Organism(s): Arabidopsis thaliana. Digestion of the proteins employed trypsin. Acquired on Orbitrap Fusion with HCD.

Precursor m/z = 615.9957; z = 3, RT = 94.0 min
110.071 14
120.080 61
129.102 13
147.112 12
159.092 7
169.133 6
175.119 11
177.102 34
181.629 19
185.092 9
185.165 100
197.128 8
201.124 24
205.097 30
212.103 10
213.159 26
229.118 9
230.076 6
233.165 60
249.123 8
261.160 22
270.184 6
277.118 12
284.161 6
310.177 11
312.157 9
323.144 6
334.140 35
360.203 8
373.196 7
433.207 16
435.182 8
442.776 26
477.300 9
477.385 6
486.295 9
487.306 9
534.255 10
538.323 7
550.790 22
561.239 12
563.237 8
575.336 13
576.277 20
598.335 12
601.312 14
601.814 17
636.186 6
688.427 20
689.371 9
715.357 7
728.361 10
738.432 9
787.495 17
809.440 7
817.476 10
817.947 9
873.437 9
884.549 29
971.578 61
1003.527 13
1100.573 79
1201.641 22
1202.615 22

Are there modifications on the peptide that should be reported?
No.

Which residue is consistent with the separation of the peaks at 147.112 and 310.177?
Measured gap 163.065 versus residue mass 163.063: a match to tyrosine (Y).

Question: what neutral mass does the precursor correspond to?
It is 1844.965 Da, since (m/z − 1.00728) × 3 gives that value.

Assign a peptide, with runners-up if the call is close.
IVGFEVTPNSILHEYK (99%)

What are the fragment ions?
185.165 a2, 1100.573 y9, 120.080 imm F, 334.140 int. GFE, 213.159 b2, 550.790 y9++, 1201.641 y10, 576.277 y4, 601.814 y10++ 13C, 433.207 int. VGFE, 110.071 imm H, 601.312 y10++, 1003.527 y8, 129.102 y1-H2O, 147.112 y1, 310.177 y2, 689.371 y5, 715.357 y12++, 270.184 b3